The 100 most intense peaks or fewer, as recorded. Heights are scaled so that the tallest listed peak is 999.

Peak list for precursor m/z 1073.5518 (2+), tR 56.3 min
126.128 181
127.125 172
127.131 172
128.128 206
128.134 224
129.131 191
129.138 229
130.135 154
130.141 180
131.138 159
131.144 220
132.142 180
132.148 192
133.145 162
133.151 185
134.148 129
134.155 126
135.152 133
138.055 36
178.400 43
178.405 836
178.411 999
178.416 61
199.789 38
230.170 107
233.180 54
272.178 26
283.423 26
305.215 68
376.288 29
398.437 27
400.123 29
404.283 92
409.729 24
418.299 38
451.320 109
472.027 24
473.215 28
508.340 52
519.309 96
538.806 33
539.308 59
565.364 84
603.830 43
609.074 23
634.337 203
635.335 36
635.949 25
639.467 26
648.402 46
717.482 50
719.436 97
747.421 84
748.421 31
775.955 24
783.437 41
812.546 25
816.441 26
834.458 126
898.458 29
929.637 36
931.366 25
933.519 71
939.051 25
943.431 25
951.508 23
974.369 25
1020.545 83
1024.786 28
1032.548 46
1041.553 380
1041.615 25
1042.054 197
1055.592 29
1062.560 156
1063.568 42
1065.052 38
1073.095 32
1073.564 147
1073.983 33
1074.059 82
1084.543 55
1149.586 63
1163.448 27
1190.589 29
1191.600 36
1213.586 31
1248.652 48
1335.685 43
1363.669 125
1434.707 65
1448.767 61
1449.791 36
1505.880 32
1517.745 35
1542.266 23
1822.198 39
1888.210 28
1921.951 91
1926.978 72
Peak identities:
451.320: y1+ +K[TMTpro]
508.340: y2+ +G
565.364: y3+ +G
783.437: y5+ +AM[Oxidation]
898.458: y6+ +D
1084.543: y7+ +W
1213.586: y8+ +E
404.283: b1+ +[TMTpro]-V
519.309: b2+ +D
634.337: b3+ +D
747.421: b4+ +L
834.458: b5+ +S
933.519: b6+ +V
1062.560: b7+ +E
1248.652: b8+ +W
1363.669: b9+ +D
1434.707: b10+ +A
648.402: y4-CH4SO+
719.436: y5-CH4SO+
1020.545: y7-CH4SO+
1149.586: y8-CH4SO+
1335.685: y10-CH4SO+
1448.767: y11-CH4SO+
816.441: b5-H2O+
1517.745: b11-CH4SO+
376.288: a1+
1041.553: prec-CH4SO++
305.215: whole tag
126.128: reporter ion
127.125: reporter ion
127.131: reporter ion
128.128: reporter ion
128.134: reporter ion
129.131: reporter ion
129.138: reporter ion
130.135: reporter ion
130.141: reporter ion
131.138: reporter ion
131.144: reporter ion
132.142: reporter ion
132.148: reporter ion
133.145: reporter ion
133.151: reporter ion
134.148: reporter ion
134.155: reporter ion
135.152: reporter ion
635.335: b3+ iso1
748.421: b4+ iso1
1042.054: prec-CH4SO++ iso1
1063.568: b7+ iso1
Assignment: [TMTpro]-VDDLSVEWDAM[Oxidation]GGK[TMTpro]
Probability: 99%
PTMs: a TMTpro tag on the N-terminus, oxidation on M11 and a TMTpro tag on K14; Error: -0.9 ppm; Explained intensity: 61%; Backbone bonds with an ion: 13 of 13; Protein: Fibronectin type III and SPRY domain-containing protein 1 (FSD1, Q9BTV5); Order not shown by the fragments: none

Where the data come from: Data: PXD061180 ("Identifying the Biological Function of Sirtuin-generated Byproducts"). Sample organism: Homo sapiens. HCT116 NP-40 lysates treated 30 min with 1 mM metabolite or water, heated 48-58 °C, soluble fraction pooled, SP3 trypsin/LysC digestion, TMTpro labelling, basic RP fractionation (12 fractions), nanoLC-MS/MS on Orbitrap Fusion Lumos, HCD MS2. Conditions of this sample: strain: HCT116; material: cell lysate; extract: soluble fraction after 48-58 °C heat gradient; multiplexed treatments: water control, O-acetyl-ADP-ribose, ADP-ribose, nicotinamide, NAD, AMP (1 mM each). Protease for the digest: trypsin. Acquisition details: instrument Orbitrap Fusion Lumos, fragmentation HCD.